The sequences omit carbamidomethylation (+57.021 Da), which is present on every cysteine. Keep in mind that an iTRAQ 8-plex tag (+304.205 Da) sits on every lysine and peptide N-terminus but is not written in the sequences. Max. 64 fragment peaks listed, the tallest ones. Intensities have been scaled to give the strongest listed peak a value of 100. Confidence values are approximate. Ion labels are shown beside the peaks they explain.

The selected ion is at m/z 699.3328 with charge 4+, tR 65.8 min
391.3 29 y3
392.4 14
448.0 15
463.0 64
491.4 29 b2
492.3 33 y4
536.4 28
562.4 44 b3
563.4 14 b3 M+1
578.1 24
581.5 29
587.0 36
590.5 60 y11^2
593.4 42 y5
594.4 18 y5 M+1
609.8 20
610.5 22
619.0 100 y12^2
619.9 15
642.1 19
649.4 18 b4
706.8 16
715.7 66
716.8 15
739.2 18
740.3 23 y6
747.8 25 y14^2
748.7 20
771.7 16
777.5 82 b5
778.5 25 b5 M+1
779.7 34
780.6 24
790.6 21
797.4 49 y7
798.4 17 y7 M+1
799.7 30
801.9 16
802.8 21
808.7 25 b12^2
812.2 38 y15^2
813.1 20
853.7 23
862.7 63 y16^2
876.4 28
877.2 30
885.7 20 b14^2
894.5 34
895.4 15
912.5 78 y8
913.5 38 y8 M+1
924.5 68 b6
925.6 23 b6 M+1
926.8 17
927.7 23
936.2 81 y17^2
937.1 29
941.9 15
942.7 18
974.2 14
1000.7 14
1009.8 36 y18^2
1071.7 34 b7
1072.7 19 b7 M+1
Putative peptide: SVASQFFTQEEGPGIDGM(ox)TTSER (0.99)
Modifications: oxidation on M18; Calculated mass: 2793.3070 Da; Backbone bonds with an ion: 17 of 22; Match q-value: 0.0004; Precursor neutral mass: 2793.302 Da; Order taken from the database: S1-V2, P13-G14, S21-R23

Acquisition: Taxonomy: Rattus rattus. Sample conditions: material: INS-1E insulinoma cells; strain: INS-1E. The protease here was trypsin. Data were collected with CID fragmentation on LTQ Orbitrap Velos. Low-resolution MS/MS; allow 0.5 m/z on fragment masses.